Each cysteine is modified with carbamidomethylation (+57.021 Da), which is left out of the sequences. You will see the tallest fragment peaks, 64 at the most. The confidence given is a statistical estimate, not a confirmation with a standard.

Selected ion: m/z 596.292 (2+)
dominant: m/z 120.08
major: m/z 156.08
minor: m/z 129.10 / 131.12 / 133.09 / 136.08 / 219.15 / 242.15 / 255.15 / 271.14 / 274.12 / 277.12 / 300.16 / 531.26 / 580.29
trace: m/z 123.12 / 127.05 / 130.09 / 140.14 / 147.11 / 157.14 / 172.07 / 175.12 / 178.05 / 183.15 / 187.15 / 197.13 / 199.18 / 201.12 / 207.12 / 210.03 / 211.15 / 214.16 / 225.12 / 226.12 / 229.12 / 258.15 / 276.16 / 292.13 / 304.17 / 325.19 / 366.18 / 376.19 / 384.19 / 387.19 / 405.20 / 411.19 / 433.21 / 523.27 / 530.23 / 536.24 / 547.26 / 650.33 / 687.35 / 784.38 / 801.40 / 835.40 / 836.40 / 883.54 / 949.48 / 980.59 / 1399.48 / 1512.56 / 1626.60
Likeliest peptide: GSFVNGVFEVH
ID confidence: 99%
Molecular formula: C55H78N14O16
Theoretical neutral mass: 1190.5720 Da
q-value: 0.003
Source protein: Gamma-interferon-inducible protein 16 (IFI16, Q16666)
Position in protein: 684-694
Taxon: Homo sapiens
Neutral mass: 1190.569 Da
Cleavage: one end was not made by the enzyme
Stretches of unproven order: G1-F3, G6-V7
Identified fragments: imm(F) = 120.08, b(2)-H2O = 127.05, y(1) = 156.08, NG internal = 172.07, EV-CO internal = 201.12, EV internal = 229.12, y(2) = 255.15, VNG internal = 271.14, b(3)-H2O = 274.12, FE internal = 277.12, b(3) = 292.13, GVF internal = 304.17, y(3)-H2O = 366.18, VFE internal = 376.19, y(3) = 384.19, GVFE internal = 433.21, y(4) = 531.26, y(6) = 687.35, y(7)-NH3 = 784.38, y(7) = 801.40

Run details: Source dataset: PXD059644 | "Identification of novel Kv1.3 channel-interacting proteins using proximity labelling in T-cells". The sample analysed here came from Homo sapiens. Conditions of this sample: strain: Jurkat clone E6-1; material: cells; medium: RPMI-1640 with 10% FBS. The proteins underwent trypsin digestion. Note that the instrument was Q Exactive. Fragment peaks have been charge-reduced to 1+ wherever their charge could be determined.